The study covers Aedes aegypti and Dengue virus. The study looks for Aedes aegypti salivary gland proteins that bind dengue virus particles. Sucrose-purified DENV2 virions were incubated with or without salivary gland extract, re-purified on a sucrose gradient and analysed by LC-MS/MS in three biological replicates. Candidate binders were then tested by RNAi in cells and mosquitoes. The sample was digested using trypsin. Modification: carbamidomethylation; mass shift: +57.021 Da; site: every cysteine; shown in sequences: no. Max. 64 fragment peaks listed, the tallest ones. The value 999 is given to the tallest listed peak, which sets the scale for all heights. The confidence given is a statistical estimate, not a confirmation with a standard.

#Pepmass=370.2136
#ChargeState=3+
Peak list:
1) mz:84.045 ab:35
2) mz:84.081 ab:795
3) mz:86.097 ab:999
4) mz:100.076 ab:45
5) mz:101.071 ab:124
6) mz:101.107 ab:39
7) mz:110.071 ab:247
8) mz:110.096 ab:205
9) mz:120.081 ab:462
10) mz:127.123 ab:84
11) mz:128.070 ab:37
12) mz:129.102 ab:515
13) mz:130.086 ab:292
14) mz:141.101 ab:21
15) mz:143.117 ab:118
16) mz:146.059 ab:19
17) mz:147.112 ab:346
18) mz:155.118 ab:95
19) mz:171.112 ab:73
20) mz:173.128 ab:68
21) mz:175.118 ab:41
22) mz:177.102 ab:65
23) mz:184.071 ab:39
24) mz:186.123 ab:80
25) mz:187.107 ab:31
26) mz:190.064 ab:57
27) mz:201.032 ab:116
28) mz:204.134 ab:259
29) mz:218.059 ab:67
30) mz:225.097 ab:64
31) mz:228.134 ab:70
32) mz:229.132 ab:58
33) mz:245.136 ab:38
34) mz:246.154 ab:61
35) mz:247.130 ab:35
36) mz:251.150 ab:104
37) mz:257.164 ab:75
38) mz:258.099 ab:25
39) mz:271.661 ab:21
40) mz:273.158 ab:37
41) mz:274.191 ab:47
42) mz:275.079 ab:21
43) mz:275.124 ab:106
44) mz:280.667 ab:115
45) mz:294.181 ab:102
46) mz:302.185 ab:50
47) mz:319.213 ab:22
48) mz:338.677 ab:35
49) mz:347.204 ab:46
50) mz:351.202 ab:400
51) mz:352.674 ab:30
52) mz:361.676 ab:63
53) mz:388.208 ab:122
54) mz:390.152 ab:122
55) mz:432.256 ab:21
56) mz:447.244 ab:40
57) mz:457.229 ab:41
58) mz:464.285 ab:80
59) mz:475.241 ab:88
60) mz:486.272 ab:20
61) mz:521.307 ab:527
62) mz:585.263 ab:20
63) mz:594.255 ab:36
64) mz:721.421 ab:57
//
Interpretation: LHHSIGLGFK
P(correct): 0.99
Competing matches: -
Modifications: none; Calculated monoisotopic mass: 1107.6189 Da; Intensity explained: 70%; Bonds covered: 8 of 9; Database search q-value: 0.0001; From protein: Small ribosomal subunit protein uS17 (AaeL_AAEL002372, Q17IE2); Species: Aedes aegypti; Measured neutral mass: 1107.619 Da; Residues the ladder does not order: L1-H2
Marked peaks:
m/z 84.081: immonium K-17
m/z 86.097: immonium L/I
m/z 101.107: immonium K
m/z 110.071: immonium H
m/z 120.081: immonium F
m/z 129.102: y1-18
m/z 130.086: y1-17
m/z 143.117: int. IG-28
m/z 147.112: y1
m/z 171.112: int. IG
m/z 225.097: int. HS
m/z 228.134: int. GLG
m/z 247.130: int. HH-28
m/z 251.150: b2
m/z 275.124: int. HH
m/z 294.181: y2
m/z 351.202: y3
m/z 388.208: b3
m/z 447.244: a4
m/z 457.229: b4-18
m/z 464.285: y4
m/z 475.241: b4
m/z 521.307: y5
m/z 721.421: y7